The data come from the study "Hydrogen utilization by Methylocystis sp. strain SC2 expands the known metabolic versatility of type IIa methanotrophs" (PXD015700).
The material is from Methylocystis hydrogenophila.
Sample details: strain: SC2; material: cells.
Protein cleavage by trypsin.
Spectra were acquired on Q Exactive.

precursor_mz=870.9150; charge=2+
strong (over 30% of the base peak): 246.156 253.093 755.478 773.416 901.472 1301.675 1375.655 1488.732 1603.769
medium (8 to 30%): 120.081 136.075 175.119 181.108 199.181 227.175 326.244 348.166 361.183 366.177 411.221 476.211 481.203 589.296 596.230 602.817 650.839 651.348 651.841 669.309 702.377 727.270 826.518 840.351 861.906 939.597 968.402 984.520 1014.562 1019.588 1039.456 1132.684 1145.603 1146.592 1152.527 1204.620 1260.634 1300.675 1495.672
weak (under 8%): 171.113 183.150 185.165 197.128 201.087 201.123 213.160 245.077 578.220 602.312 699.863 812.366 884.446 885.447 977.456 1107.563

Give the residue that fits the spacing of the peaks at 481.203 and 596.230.
Measured gap 115.027 versus residue mass 115.027: a match to aspartate (D).

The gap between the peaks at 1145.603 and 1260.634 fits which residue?
Gap: 115.031 | Match: aspartate (D) | Residue mass: 115.027

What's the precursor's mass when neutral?
Subtract 1.00728 from the m/z and multiply the result by 2: 1739.815 Da.

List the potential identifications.
HDIDDMLQALLDDAR
Probability: 0.99

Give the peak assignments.
b2 253.093 | y2 246.156 | y13 1488.732 | y14 1603.769 | y12 1375.655 | y8 901.472 | y7 773.416 | y9 1014.562 | b5 596.230 | internal-LL 227.175 | y1 175.119 | y10 1145.603 | b4 481.203 | b6 727.270 | b3 366.177 | y11 1260.634 | precursor-18(2+) 861.906 | y3 361.183 | y6 702.377 | b3-18 348.166 | b7 840.351 | y5 589.296 | b9 1039.456 | b10 1152.527 | y4 476.211 | b8 968.402 | internal-LL-28 199.181 | b13 1495.672 | b5-18 578.220 | y8-17+i 885.447 | y8-17 884.446 | a7 812.366

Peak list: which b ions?
b2, b3, b4, b5, b6, b7, b8, b9, b10 and b13.